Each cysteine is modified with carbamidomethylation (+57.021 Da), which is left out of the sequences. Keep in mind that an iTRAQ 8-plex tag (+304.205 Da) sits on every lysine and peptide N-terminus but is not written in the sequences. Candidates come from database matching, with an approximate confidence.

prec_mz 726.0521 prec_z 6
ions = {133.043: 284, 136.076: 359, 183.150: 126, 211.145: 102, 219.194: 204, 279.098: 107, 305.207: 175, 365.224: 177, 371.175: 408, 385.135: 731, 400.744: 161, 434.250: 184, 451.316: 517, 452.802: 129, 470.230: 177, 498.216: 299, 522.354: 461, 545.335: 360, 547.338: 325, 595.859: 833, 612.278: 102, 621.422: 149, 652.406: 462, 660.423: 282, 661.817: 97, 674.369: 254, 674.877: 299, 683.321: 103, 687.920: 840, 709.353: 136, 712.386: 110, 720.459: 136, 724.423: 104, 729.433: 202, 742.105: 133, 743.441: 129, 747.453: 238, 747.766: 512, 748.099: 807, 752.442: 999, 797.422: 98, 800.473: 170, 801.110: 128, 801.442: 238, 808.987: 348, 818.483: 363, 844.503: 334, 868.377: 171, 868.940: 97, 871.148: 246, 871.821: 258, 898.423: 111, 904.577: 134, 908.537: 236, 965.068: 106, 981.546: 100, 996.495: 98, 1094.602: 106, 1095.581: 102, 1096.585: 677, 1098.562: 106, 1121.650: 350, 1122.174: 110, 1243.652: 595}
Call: ELLSAYDFPGDDIPICPGSALQAIEAITANPTVKR (high, 99%)
Modifications: only the fixed ones
Calculated monoisotopic mass: 4350.3031 Da
Matched intensity: 71%
Source protein: Elongation factor Tu, chloroplastic (tufA, A0T0K6)
Location: 156-190
Observed mass: 4350.269 Da
Stretches of unproven order: P9-I13, P14-I15, P17-A20, A29-N30, P31-R35
Interpreted peaks:
- y(5)+, 904.577
- y(5)++, 452.802
- y(7)++, 545.335
- y(8)++, 595.859
- y(9)++, 652.406
- y(10)++, 687.920
- y(11)++, 752.442
- y(12)++, 808.987
- y(13)++, 844.503
- y(14)++, 908.537
- y(15)++, 965.068
- y(19)+++, 747.766
- y(20)+++, 801.110
- y(22)+++, 871.148
- b(1)+, 434.250
- b(2)+, 547.338
- b(3)+, 660.423
- b(4)+, 747.453
- b(5)+, 818.483
- b(6)+, 981.546
- b(7)+, 1096.585
- b(8)+, 1243.652
- y(11)-H2O++, 743.441
- b(4)-H2O+, 729.433
- b(5)-H2O+, 800.473
- internal-IP-CO, 183.150
- internal-IP, 211.145
- internal-YD, 279.098
- internal-PIC, 371.175
- internal-PGDD, 385.135
- internal-PGDDI, 498.216
- internal-PICPGS, 612.278
- imm(C(cam)), 133.043
- imm(Y), 136.076
- y(19)+++ isotope, 748.099
- y(20)+++ isotope, 801.442

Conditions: The biological source of the sample is Phaeodactylum tricornutum. Recorded for this sample: material: cells. The sample was digested using trypsin. The instrument was LTQ Orbitrap Velos.